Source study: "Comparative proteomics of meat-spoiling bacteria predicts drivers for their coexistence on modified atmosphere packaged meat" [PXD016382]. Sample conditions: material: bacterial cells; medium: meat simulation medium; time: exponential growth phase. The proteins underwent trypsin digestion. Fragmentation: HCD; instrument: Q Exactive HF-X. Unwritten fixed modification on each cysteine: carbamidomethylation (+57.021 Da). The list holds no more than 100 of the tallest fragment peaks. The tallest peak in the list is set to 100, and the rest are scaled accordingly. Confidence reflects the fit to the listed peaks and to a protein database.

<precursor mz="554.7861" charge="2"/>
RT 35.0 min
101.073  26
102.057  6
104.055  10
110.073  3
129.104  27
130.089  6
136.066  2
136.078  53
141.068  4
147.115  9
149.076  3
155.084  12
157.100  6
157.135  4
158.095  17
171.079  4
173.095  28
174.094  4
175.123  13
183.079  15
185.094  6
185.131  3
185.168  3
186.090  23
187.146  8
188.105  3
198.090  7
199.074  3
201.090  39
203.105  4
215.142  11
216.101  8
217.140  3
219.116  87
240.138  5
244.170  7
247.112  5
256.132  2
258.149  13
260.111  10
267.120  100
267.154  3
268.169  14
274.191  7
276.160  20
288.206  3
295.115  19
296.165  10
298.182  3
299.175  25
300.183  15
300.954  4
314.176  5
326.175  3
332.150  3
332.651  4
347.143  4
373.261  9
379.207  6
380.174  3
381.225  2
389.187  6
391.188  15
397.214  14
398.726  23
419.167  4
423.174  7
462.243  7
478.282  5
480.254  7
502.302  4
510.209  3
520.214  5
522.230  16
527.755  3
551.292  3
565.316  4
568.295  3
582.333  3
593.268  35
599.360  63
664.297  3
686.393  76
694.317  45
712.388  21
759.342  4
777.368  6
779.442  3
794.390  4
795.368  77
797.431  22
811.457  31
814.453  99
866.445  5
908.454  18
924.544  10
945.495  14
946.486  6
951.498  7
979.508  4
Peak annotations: 267.120 [a2+]; 814.453 [y7+]; 686.393 [y6+]; 599.360 [y5+]; 136.078 [immonium Y]; 101.073 [immonium Q]; 398.726 [y7-H2O++]; 797.431 [y7-NH3+]; 295.115 [b2+]; 158.095 [y1-NH3+]; 300.183 [y5++]; 945.495 [y8+]; 175.123 [y1+]; 104.055 [immonium M]; 373.261 [y3+]; 274.191 [y2+]; 423.174 [b3+]; 102.057 [immonium E]; 347.143 [int. MQS]; 502.302 [y4+]; 582.333 [y5-NH3+]; 510.209 [b4+]; 326.175 [int. PEV]
Best hit: YMQSPEVVR, confident, 99%
Molecular formula: C48H77N13O15S | Theoretical neutral mass: 1107.5383 Da | Share of listed intensity explained: 41% | Observed mass: 1107.558 Da | Stretches of unproven order: none
Probably co-isolated: EAITTAMDEK (2+), giving 147.115 [y1+]; 201.090 [b2+]; 276.160 [y2+]; 314.176 [b3+]; 391.188 [y3+]; 522.230 [y4+]; 593.268 [y5+]; 694.317 [y6+]; 795.368 [y7+]; 908.454 [y8+]